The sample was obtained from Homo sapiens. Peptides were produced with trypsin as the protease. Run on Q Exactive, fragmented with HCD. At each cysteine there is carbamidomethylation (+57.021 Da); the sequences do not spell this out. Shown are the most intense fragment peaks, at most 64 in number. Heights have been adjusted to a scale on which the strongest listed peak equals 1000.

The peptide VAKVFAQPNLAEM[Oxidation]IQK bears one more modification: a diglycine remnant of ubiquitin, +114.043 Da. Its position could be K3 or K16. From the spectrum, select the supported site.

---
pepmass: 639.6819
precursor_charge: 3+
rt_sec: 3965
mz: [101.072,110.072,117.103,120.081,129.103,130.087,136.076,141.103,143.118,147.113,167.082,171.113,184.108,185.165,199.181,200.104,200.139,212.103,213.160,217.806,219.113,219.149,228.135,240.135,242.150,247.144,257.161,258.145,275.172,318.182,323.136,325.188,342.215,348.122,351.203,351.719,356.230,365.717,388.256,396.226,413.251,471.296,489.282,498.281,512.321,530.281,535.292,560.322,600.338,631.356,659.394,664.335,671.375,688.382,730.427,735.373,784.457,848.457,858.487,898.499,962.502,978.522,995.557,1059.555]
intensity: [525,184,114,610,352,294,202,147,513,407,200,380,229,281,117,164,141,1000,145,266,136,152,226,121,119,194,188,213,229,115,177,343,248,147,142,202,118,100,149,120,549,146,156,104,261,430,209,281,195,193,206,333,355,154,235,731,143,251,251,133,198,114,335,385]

Modification at K3 explains b3 at 413.251, y9++ at 530.281 and y6 at 735.373; modification at K16 does not. It is on K3, making the peptide VAK[GG]VFAQPNLAEM[Oxidation]IQK.

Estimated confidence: high
Fragment ions: PN internal at 212.103, y6 at 735.373, immonium F at 120.081, b3 at 413.251, immonium Q at 101.072, a2 at 143.118, y9++ at 530.281, y1 at 147.113, y9 at 1059.555, b2 at 171.113, y6-CH4SO at 671.375, y1-H2O at 129.103, PNL internal at 325.188, y9-CH4SO at 995.557, y5 at 664.335, y1-NH3 at 130.087, AK[GG]VF internal at 560.322, b4 at 512.321, y7 at 848.457, b7 at 858.487, K[GG]V internal at 342.215, b6 at 730.427, y2 at 275.172, PN-CO internal at 184.108, NL internal at 228.135, y2-NH3 at 258.145, y4 at 535.292, b5 at 659.394, y8 at 962.502, y5-CH4SO at 600.338, VF internal at 247.144, y2-H2O at 257.161, AQ internal at 200.104, K[GG]VF internal at 489.282, VF-CO internal at 219.149, y3 at 388.256, AEM[Oxidation] internal at 348.122, y4-CH4SO at 471.296, y7-CH4SO at 784.457, NL-CO internal at 200.139, FA internal at 219.113, y8-CH4SO at 898.499, b3-NH3 at 396.226, IQ internal at 242.150, VFA internal at 318.182, y9-CH4SO++ at 498.281, b6++ at 365.717